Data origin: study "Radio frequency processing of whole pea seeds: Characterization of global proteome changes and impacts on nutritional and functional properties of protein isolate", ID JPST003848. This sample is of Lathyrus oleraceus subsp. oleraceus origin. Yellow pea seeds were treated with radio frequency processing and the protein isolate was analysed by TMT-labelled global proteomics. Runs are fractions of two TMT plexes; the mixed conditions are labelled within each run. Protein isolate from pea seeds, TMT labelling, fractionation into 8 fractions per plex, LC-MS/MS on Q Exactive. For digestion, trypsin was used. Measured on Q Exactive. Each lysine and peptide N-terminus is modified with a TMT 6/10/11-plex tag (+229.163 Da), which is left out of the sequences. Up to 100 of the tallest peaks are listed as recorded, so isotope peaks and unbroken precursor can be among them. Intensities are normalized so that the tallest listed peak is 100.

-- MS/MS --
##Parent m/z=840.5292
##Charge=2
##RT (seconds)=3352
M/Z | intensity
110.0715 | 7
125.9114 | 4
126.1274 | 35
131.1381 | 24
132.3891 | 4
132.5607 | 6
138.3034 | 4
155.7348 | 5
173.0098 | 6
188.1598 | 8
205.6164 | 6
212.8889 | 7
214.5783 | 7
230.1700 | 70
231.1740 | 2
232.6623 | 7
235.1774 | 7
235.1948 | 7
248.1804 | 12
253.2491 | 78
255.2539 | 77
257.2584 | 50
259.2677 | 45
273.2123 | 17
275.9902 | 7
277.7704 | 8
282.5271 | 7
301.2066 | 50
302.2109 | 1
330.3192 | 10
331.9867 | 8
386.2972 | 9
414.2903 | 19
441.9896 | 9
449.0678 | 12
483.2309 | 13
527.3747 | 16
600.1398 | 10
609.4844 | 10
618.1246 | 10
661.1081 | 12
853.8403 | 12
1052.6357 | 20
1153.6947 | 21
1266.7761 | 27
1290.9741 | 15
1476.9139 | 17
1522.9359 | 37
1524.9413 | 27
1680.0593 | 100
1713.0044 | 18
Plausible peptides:
- AILTVLKPND[Dehydrated]R (probable, 85%)
- another sequence or form (unlikely, 15%)
Mods: dehydration on D10 | Elemental formula: C71[13C]8H136N18[15N]2O19 | Calculated mass: 1679.0500 Da | Explained intensity: 42% | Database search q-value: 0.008 | Neutral mass: 1679.044 Da
Peak identities: [(1680.06, "parent"), (230.17, "whole tag"), (301.21, "b1"), (126.13, "reporter"), (1266.78, "y9"), (131.14, "reporter"), (1153.69, "y8"), (1052.64, "y7"), (414.29, "b2"), (273.21, "a1"), (527.37, "b3"), (483.23, "y4"), (386.30, "a2"), (231.17, "whole tag 13C"), (302.21, "b1 13C")]